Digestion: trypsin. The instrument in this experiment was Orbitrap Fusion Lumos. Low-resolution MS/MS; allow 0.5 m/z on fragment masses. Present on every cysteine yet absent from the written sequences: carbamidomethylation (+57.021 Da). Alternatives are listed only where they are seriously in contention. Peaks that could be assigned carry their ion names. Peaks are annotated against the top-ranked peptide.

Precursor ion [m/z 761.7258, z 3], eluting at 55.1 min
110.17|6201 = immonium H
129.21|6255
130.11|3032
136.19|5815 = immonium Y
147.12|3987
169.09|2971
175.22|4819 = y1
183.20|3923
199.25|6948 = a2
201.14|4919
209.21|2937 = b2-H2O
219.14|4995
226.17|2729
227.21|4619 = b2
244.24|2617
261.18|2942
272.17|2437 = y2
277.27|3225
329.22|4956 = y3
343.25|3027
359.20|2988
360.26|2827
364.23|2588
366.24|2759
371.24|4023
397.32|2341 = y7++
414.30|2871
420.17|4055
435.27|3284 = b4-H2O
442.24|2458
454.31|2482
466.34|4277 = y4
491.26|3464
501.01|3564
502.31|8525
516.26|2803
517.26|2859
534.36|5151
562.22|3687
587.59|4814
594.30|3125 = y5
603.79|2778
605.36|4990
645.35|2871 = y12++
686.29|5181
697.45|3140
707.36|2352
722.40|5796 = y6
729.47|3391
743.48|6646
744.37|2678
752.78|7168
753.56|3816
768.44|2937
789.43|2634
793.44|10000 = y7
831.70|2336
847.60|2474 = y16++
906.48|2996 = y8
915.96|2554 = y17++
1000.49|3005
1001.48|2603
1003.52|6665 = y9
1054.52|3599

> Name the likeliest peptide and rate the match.
LLPEHAVAYDGNPLAQQHGPR
Confidence in the match: 0.99

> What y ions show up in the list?
y1, y2, y3, y4, y5, y6, y7, y8, y9, y12, y16 and y17.

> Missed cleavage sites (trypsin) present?
No, none.